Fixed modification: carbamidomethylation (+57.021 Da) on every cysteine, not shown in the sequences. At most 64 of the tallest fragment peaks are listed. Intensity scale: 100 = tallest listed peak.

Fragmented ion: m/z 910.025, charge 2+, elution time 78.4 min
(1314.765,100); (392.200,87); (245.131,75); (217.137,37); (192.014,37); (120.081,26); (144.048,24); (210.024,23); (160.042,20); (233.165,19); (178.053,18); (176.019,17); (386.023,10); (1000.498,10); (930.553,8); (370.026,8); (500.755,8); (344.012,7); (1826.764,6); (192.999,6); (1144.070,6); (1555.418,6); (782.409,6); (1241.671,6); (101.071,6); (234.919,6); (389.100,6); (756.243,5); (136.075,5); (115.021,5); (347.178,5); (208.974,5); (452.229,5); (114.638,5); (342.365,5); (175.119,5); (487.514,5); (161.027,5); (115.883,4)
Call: MIFIPSSISLLTVLER
Confidence: 90%
Next best: none
Mods: none
Formula: C84H143N19O23S
Monoisotopic mass: 1818.0325 Da
Matched intensity: 52%
Bonds covered: 5 of 15
From protein: Estradiol 17-beta-dehydrogenase 11 (HSD17B11, A0ABI7YRL8)
Position in protein: 256-271
Order not fixed by the main ion series: M1-I2, P5-I8, S9-E15
Matched peaks:
  120.081 F immonium
  175.119 y1
  217.137 a2
  245.131 b2
  392.200 b3
  930.553 y8
  1314.765 y12

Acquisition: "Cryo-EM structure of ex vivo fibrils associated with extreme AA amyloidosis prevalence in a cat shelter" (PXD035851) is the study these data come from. Source organism: Felis catus. Conditions of this sample: strain: domestic short hair; material: kidney; health: AA amyloidosis with renal failure; setting: animal shelter. The sample was digested using trypsin. Acquired on Q Exactive with HCD.